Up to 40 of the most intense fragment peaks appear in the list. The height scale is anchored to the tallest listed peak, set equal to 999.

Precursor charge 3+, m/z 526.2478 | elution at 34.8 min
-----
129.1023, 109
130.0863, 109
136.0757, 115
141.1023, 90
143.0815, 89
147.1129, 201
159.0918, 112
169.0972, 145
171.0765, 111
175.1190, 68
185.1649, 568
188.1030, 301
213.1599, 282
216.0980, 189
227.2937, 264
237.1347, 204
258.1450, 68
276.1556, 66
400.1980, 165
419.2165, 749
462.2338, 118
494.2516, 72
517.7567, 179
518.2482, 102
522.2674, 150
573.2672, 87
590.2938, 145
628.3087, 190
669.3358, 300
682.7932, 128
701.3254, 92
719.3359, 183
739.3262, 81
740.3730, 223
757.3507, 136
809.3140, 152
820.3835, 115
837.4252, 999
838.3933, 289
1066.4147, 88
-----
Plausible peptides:
#1 VHYLDETEQWEK (confident)
Modified residues: none
Calculated monoisotopic mass: 1575.7205 Da
Error: +0.7 ppm
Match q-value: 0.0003
Protein: Complement C3 (C3, P01024)
Residues: 1025-1036
Order not fixed by the main ion series: L4-D5
Fragment annotation:
y1-H2O	129.1023
y1-NH3	130.0863
imm(Y)	136.0757
y1	147.1129
imm(W)	159.0918
b2	237.1347
y2-H2O	258.1450
y2	276.1556
b3	400.1980
y3	462.2338
y4-NH3	573.2672
y4	590.2938
b5	628.3087
y5-H2O	701.3254
y5	719.3359
y11++	739.3262
b6	757.3507
y6	820.3835

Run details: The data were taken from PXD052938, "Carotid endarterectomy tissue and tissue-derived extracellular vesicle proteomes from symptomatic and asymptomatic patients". The sample was sourced from Homo sapiens. Digestion of the proteins employed trypsin. For these measurements the instrument was Orbitrap Exploris 480 and fragmentation was done by HCD.